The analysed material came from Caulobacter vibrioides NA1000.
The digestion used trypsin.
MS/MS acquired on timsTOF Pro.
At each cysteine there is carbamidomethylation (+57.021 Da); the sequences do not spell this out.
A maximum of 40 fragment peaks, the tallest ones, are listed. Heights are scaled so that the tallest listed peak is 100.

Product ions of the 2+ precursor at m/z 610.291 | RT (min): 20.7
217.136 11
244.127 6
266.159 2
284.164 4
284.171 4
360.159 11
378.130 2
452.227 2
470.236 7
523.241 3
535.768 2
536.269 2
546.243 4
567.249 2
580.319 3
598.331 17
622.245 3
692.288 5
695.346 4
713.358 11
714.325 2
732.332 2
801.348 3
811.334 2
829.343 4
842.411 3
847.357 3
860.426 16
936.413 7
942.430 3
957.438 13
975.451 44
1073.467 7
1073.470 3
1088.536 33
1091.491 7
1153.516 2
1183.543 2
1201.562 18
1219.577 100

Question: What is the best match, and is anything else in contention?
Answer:
1) MLDFDKGEHK (confidence 0.99)

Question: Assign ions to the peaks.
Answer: a2 217.136 | internal-DK 244.127 | y2-H2O 266.159 | y2 284.171 | b3 360.159 | internal-DFD 378.130 | y4-H2O 452.227 | y4 470.236 | y9-H2O++ 535.768 | y9-H2O++ isotope 536.269 | y5-H2O 580.319 | y5 598.331 | y6-H2O 695.346 | y6 713.358 | b6-H2O 732.332 | y7-H2O 842.411 | y7 860.426 | b8 936.413 | y8-H2O 957.438 | y8 975.451 | b9 1073.470 | y9 1088.536 | parent 1219.577